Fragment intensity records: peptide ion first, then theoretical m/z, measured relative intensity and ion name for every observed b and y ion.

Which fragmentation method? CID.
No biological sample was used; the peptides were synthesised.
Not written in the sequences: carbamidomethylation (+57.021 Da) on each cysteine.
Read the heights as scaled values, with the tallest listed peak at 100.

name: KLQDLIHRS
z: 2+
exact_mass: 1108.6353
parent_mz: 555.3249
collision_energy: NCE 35
peak_mz: [242.186,243.140,256.651,262.151,313.193,356.224,370.245,399.210,434.735,485.272,491.277,502.804,512.294,598.356,625.378,711.440,740.405,848.499,868.464,981.548,1004.600]
I: [14,2,1,17,1,1,8,50,10,47,66,100,93,14,88,21,68,18,87,51,1]
annotation: ["b2","b4++","y4++","y2","y5++","b6++","b3","y3","y7++","b4","y8++","b8++","y4","b5","y5","b6","y6","b7","y7","y8","b8"]

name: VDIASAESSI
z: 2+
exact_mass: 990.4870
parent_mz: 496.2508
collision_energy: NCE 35
peak_mz: [215.103,219.134,306.166,328.187,399.224,435.209,506.246,557.293,593.278,664.315,686.336,773.368,777.399,860.400,892.426]
I: [3,11,53,13,49,100,38,99,41,13,84,10,3,26,1]
annotation: ["b2","y2","y3","b3","b4","y4","y5","b6","y6","y7","b7","b8","y8","b9","y9"]

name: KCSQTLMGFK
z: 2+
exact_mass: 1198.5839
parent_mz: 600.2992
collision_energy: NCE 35
peak_mz: [289.133,294.181,298.167,303.139,351.203,376.165,412.720,425.202,453.712,456.236,482.243,504.223,527.246,536.252,595.327,605.271,696.375,718.355,824.433,849.396,906.417,911.466,1053.486,1071.496]
I: [8,5,1,1,14,1,3,1,4,3,16,5,19,31,3,1,13,6,9,10,10,51,21,100]
annotation: ["b2","y2","y5++","b5++","y3","b3","y7++","b7++","b8++","y8++","y4","b4","b9++","y9++","y5","b5","y6","b6","y7","b7","b8","y8","b9","y9"]

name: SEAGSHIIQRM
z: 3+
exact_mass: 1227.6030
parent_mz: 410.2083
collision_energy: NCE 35
peak_mz: [150.058,217.082,274.155,285.119,288.119,306.159,330.697,341.661,345.140,398.203,432.173,434.218,442.742,462.233,471.253,506.771,540.283,547.302,569.231,571.293,660.386,682.315,795.400,797.445,884.477]
I: [1,14,1,1,2,1,1,1,1,4,1,1,1,1,8,100,2,2,1,1,1,1,1,1,1]
annotation: ["y1","b2","y4++","b6++","b3","y2","y5++","b7++","b4","b8++","b5","y3","y7++","b9++","y8++","y9++","b10++","y4","b6","y10++","y5","b7","b8","y6","y7"]

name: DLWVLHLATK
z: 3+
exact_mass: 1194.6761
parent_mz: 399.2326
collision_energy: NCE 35
peak_mz: [147.113,160.102,229.118,248.160,285.174,319.198,341.716,391.250,415.198,432.282,439.250,474.769,484.290,514.266,525.293,540.832,569.341,627.350,682.425,764.409]
I: [1,1,16,1,4,1,10,26,3,1,1,1,100,3,1,3,1,1,1,1]
annotation: ["y1","y3++","b2","y2","y5++","y3","y6++","y7++","b3","y4","b7++","b8++","y8++","b4","b9++","y9++","y5","b5","y6","b6"]

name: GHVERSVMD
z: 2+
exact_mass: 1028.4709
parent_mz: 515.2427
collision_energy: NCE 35
peak_mz: [195.088,212.103,265.085,290.154,294.156,304.147,333.670,364.154,368.668,383.204,418.203,423.199,448.724,451.186,486.732,579.300,607.287,666.332,736.329,765.400,835.398,896.441,972.457]
I: [29,1,12,1,13,1,2,1,1,31,1,5,100,2,35,3,7,3,33,38,57,3,1]
annotation: ["b2","b4++","y2","b5++","b3","y5++","b6++","y3","y6++","b7++","y7++","b4","b8++","y4","y8++","b5","y5","b6","y6","b7","y7","b8","y8"]

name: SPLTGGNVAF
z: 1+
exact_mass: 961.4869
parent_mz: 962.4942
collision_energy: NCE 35
peak_mz: [298.176,336.192,399.224,450.235,456.245,507.256,513.267,564.278,627.310,665.325,726.378,778.409,797.415,875.462]
I: [1,1,6,1,3,2,3,5,15,17,100,8,58,3]
annotation: ["b3","y3","b4","y4","b5","y5","b6","y6","b7","y7","b8","y8","b9","y9"]

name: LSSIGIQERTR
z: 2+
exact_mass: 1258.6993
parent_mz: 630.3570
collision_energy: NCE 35
peak_mz: [201.123,276.167,288.155,345.188,401.239,430.241,432.268,458.261,486.783,492.777,530.299,543.301,561.310,571.345,573.815,689.369,699.404,802.453,828.446,859.474,972.559,984.547,1059.591,1085.595,1146.623]
I: [11,41,11,11,5,39,100,14,39,3,95,16,16,6,54,29,6,14,13,48,7,33,8,43,2]
annotation: ["b2","y2","b3","y5++","b4","y7++","y3","b5","y8++","b9++","y9++","b10++","y4","b6","y10++","y5","b7","y6","b8","y7","y8","b9","y9","b10","y10"]